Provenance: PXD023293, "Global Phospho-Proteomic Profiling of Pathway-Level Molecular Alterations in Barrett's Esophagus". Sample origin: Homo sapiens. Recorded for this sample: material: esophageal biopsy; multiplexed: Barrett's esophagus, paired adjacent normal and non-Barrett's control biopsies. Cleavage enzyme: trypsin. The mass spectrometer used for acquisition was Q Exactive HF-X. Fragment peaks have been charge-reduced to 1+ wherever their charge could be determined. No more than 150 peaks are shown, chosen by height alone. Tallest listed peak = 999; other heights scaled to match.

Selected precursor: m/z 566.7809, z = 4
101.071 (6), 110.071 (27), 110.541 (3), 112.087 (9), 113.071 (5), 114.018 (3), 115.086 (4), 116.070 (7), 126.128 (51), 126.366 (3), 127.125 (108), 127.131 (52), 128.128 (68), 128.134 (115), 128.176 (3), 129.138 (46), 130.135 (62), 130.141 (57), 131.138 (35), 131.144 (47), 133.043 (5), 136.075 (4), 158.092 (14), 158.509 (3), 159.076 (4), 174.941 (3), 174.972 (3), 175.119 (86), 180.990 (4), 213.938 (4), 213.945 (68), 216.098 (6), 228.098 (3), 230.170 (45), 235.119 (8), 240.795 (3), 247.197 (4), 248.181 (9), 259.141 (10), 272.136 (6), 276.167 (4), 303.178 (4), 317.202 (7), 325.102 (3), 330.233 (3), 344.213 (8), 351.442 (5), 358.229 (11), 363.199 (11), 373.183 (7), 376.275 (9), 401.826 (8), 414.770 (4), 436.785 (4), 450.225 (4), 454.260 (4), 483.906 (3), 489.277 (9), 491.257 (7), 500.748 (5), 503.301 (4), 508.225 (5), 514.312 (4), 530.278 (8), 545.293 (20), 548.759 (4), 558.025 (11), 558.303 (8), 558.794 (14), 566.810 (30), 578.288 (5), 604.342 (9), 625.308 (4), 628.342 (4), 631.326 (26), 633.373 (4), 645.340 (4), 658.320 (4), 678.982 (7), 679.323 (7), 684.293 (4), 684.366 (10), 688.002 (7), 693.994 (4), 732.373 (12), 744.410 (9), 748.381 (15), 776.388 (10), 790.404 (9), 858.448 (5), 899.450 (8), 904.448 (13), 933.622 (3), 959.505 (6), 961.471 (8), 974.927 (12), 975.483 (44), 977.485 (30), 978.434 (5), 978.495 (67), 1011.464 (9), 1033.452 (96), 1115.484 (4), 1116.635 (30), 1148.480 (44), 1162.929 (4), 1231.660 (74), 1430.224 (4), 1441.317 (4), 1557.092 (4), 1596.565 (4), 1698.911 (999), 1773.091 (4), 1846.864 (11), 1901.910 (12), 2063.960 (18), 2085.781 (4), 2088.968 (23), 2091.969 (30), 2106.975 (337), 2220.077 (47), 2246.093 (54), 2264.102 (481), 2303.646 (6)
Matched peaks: no assignments
Call: no confident match
Measured neutral mass: 2263.094 Da